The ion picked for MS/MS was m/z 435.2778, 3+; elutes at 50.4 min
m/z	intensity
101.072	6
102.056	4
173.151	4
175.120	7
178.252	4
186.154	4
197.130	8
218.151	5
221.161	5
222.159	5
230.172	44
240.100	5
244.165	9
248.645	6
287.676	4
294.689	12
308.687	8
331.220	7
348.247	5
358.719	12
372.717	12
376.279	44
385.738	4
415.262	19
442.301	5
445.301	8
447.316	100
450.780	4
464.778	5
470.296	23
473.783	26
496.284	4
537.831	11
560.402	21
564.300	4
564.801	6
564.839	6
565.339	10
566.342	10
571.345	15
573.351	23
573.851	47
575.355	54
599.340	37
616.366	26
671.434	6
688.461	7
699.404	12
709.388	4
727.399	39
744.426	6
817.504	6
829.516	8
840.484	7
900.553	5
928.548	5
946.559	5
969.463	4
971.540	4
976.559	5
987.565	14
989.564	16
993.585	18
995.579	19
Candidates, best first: {"(+229.16)-TREQIAK(+229.16)": 0.99}
Mods: a TMT 6/10/11-plex tag on the N-terminus and a TMT 6/10/11-plex tag on K7
Monoisotopic mass: 1302.8025 Da
Error: +6.9 ppm
Matched intensity: 48%
Cleavages seen: 6 of 6
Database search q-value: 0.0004
Protein: Iron-sulfur cluster binding protein (Dhaf_3260, B8G1M6)
Position in protein: 160-166
Organism: Desulfitobacterium hafniense
Precursor neutral mass: 1302.812 Da
Ion assignments: 376.279: y1, 447.316: y2, 560.402: y3, 688.461: y4, 817.504: y5, 331.220: b1, 244.165: b2²⁺, 616.366: b3, 308.687: b3²⁺, 744.426: b4, 372.717: b4²⁺, 928.548: b6, 464.778: b6²⁺, 671.434: y4-NH3, 470.296: b2-NH3, 599.340: b3-NH3, 727.399: b4-NH3, 840.484: b5-NH3, 900.553: a6, 101.072: immonium Q, 102.056: immonium E, 230.172: tag ion

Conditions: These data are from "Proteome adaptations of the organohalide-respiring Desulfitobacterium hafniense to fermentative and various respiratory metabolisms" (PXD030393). The sample comes from Desulfitobacterium hafniense DCB-2. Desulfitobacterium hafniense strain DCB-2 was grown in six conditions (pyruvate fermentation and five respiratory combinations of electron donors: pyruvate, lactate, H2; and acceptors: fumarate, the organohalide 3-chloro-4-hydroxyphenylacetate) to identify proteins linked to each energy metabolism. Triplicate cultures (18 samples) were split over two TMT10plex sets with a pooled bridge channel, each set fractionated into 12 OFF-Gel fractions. Recorded for this sample: strain: DCB-2; material: cells; extract: OFF-Gel peptide fraction; fraction: 12. The sample was digested using trypsin. How were the spectra acquired? On Orbitrap Fusion Lumos, using HCD.